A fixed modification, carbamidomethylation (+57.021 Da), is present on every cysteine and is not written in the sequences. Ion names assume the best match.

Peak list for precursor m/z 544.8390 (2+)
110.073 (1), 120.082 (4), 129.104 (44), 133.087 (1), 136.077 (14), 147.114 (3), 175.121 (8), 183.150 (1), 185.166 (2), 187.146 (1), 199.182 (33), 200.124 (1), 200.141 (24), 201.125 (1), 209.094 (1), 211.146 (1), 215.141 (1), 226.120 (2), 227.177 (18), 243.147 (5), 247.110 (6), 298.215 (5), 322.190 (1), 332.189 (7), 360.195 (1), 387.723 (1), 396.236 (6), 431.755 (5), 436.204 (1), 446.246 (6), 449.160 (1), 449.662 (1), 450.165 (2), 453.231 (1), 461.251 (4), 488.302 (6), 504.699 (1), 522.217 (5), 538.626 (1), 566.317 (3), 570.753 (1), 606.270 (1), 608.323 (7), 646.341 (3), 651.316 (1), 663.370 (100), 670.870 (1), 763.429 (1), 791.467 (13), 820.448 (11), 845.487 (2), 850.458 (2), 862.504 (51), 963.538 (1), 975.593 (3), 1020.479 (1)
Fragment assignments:
120.082  imm(F)
175.121  y1+
183.150  int PI-CO
199.182  a2+
200.141  int AK
211.146  int PI
227.177  b2+
298.215  b3+
322.190  y2+
332.189  y5++
387.723  y6-NH3++
396.236  y6++
431.755  y7++
436.204  y3-NH3+
453.231  y3+
488.302  y8++
566.317  y4+
646.341  y5-NH3+
663.370  y5+
791.467  y6+
862.504  y7+
975.593  y8+
Suggested sequence: LIAKPIMFR, probability 99%
Error: +5.4 ppm
From protein: Ras GTPase-activating protein-binding protein 2 (G3BP2, Q9UN86)
Taxon: Homo sapiens
Neutral mass: 1087.663 Da

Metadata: Origin (species): Homo sapiens. Frag. method: HCD.